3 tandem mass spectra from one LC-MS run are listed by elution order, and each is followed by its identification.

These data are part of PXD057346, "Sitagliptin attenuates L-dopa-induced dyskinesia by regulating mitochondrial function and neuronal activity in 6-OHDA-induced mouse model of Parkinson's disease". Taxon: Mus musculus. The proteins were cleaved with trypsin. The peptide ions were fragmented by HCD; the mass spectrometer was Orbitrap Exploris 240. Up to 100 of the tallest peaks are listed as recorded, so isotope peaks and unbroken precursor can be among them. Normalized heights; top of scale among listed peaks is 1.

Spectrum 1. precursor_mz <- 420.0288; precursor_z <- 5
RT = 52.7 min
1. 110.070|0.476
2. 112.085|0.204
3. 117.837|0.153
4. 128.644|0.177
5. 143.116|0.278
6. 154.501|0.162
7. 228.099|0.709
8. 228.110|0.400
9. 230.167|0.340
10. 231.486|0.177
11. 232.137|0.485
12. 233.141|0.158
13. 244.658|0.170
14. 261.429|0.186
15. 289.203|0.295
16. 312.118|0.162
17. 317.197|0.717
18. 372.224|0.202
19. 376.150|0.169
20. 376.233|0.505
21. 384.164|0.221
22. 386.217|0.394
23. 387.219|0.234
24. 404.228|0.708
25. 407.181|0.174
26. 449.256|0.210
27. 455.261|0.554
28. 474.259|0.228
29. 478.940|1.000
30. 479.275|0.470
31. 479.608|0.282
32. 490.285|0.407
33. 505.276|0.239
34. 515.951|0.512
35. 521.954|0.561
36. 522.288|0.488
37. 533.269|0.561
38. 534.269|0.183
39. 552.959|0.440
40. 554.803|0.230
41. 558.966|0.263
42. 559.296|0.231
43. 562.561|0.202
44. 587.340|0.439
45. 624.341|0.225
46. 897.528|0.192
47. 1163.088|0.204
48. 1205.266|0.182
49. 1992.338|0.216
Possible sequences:
#1 (tmt)-SSEEAVREVHRLIEGR	99%
Mass error: -12.4 ppm
Bond coverage: 11 of 15
Protein's organism: Mus musculus
Order not shown by the fragments: V6-R7, V9-H10, I13-E14, G15-R16
Peak assignments:
232.137 → y2
474.259 → y4
587.340 → y5
372.224 → y6^2+
490.285 → y8^2+
554.803 → y9^2+
455.261 → y11^3+
478.940 → y12^3+
521.954 → y13^3+
317.197 → b1
404.228 → b2
533.269 → b3
624.341 → y10-NH3^2+
386.217 → b2-H2O
289.203 → a1
376.233 → a2
505.276 → a3
110.070 → immonium H
112.085 → immonium R-NH3
230.167 → tag ion
233.141 → y2 isotope
479.275 → y12^3+ isotope
479.608 → y12^3+ 2nd isotope
522.288 → y13^3+ isotope
534.269 → b3 isotope

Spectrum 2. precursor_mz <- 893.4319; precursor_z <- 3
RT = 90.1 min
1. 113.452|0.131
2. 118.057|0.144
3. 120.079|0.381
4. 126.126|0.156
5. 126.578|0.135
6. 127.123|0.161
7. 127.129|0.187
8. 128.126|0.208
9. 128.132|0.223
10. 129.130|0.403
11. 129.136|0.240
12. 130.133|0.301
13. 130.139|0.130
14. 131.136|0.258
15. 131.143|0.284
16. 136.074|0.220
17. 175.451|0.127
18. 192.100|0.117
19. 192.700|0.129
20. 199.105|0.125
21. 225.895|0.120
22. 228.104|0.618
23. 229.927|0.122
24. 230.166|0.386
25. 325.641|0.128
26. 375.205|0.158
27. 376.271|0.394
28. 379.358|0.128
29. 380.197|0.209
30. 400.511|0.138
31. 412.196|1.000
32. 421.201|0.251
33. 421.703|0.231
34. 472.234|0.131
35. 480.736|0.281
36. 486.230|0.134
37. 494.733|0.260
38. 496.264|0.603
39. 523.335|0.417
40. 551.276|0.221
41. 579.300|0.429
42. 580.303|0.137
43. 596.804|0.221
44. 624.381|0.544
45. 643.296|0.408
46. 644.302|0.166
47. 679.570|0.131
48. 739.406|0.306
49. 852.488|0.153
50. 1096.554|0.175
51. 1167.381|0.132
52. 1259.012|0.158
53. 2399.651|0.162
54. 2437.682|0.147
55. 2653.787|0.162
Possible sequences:
#1 (tmt)-EHM(ox)PTFLFNGYEDLDTFK(tmt)	99%
Mass error: -15.0 ppm
Bond coverage: 11 of 17
Protein's organism: Mus musculus
Order not shown by the fragments: E1-H2, P4-T5, F8-Y11, E12-D13
Peak assignments:
376.271 → y1
523.335 → y2
624.381 → y3
739.406 → y4
852.488 → y5
1096.554 → y7
496.264 → b2
643.296 → b3
421.201 → b5^2+
494.733 → b6^2+
551.276 → b7^2+
579.300 → b3-CH4SO
412.196 → b5-H2O^2+
199.105 → internal PT
120.079 → immonium F
136.074 → immonium Y
230.166 → tag ion
126.126 → reporter
127.123 → reporter
127.129 → reporter
128.126 → reporter
128.132 → reporter
129.130 → reporter
129.136 → reporter
130.133 → reporter
130.139 → reporter
131.136 → reporter
131.143 → reporter
421.703 → b5^2+ isotope
580.303 → b3-CH4SO isotope
644.302 → b3 isotope

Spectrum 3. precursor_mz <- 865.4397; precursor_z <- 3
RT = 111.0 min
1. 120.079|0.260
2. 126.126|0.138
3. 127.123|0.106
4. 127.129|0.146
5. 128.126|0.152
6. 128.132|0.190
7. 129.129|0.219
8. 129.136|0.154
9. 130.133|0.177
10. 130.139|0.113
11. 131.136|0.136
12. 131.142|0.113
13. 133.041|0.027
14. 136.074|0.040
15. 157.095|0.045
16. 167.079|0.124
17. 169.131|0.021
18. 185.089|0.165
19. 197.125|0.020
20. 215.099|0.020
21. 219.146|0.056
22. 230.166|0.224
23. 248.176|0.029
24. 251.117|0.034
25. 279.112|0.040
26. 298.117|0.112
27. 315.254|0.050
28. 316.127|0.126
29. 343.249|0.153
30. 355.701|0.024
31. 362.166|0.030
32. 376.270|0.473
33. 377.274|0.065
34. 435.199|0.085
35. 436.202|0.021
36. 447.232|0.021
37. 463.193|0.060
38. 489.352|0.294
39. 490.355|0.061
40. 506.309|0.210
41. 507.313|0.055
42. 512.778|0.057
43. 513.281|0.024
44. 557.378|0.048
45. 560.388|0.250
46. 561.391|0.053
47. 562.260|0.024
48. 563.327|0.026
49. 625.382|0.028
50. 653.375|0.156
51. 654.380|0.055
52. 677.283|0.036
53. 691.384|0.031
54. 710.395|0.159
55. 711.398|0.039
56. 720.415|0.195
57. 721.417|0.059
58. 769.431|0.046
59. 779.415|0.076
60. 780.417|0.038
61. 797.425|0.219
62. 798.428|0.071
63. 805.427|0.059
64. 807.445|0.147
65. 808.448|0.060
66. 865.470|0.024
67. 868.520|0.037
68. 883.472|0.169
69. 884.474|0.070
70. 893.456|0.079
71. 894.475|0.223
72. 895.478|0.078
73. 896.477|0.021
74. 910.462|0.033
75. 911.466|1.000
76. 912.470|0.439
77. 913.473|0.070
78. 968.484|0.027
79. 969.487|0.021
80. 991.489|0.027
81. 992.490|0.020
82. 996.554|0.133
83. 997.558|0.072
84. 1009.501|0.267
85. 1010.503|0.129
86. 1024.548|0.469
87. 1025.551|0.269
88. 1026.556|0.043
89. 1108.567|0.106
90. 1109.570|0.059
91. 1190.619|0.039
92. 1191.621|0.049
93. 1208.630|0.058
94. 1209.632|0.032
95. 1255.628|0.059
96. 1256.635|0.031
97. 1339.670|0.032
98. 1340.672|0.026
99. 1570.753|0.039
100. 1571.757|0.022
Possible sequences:
#1 (tmt)-IYFGSNIPSMFVDSSC(cam)ALK(tmt)	99%
Mass error: -13.6 ppm
Bond coverage: 17 of 18
Protein's organism: Mus musculus
Order not shown by the fragments: P8-S9
Peak assignments:
376.270 → y1
489.352 → y2
560.388 → y3
720.415 → y4
807.445 → y5
894.475 → y6
1009.501 → y7
1108.567 → y8
1255.628 → y9
1570.753 → y12
343.249 → b1
506.309 → b2
653.375 → b3
710.395 → b4
797.425 → b5
911.466 → b6
1024.548 → b7
1208.630 → b9
1339.670 → b10
991.489 → y7-H2O
779.415 → b5-H2O
893.456 → b6-H2O
1190.619 → b9-H2O
315.254 → a1
625.382 → a3
769.431 → a5
883.472 → a6
996.554 → a7
157.095 → internal PS-CO
167.079 → internal PS-H2O
185.089 → internal PS
215.099 → internal VD
251.117 → internal MF-CO
279.112 → internal MF
298.117 → internal PSM-H2O
316.127 → internal PSM
362.166 → internal FVD
463.193 → internal PSMF
562.260 → internal PSMFV
677.283 → internal PSMFVD
120.079 → immonium F
133.041 → immonium C(cam)
136.074 → immonium Y
230.166 → tag ion
126.126 → reporter
127.123 → reporter
127.129 → reporter
128.126 → reporter
128.132 → reporter
129.129 → reporter
129.136 → reporter
130.133 → reporter
130.139 → reporter
131.136 → reporter
131.142 → reporter
377.274 → y1 isotope
490.355 → y2 isotope
507.313 → b2 isotope
561.391 → y3 isotope
654.380 → b3 isotope
711.398 → b4 isotope
721.417 → y4 isotope
780.417 → b5-H2O isotope
798.428 → b5 isotope
808.448 → y5 isotope
884.474 → a6 isotope
895.478 → y6 isotope
896.477 → y6 2nd isotope
912.470 → b6 isotope
913.473 → b6 2nd isotope
992.490 → y7-H2O isotope
997.558 → a7 isotope
1010.503 → y7 isotope
1025.551 → b7 isotope
1026.556 → b7 2nd isotope
1109.570 → y8 isotope
1191.621 → b9-H2O isotope
1209.632 → b9 isotope
1256.635 → y9 isotope
1340.672 → b10 isotope
1571.757 → y12 isotope